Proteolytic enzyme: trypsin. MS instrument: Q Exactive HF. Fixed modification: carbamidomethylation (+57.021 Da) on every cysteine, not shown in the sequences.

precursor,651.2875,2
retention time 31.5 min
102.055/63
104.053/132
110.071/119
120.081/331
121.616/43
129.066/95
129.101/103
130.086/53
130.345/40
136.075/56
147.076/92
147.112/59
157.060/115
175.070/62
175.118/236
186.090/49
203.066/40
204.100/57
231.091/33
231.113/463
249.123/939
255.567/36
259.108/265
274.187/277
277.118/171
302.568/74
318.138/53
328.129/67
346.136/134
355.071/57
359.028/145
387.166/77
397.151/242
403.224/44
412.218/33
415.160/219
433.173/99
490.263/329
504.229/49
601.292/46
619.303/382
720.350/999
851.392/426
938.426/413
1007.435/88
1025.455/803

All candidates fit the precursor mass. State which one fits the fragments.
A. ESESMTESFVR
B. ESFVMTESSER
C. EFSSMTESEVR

C
Counting the matched b and y ions gives 2 for A, 2 for B and 9 for C.

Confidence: confident, 99%
Labelled peaks: y6 720.350, a2 249.123, y9 1025.455, y7 851.392, y8 938.426, y5 619.303, immonium F 120.081, y4 490.263, y2 274.187, b2-H2O 259.108, y1 175.118, b2 277.118, b3-H2O 346.136, immonium M 104.053, int SS-H2O 157.060, b4-H2O 433.173, int SS-CO 147.076, y9-H2O 1007.435, a1 102.055, int SS 175.070, y9-H2O(2+) 504.229, y5-H2O 601.292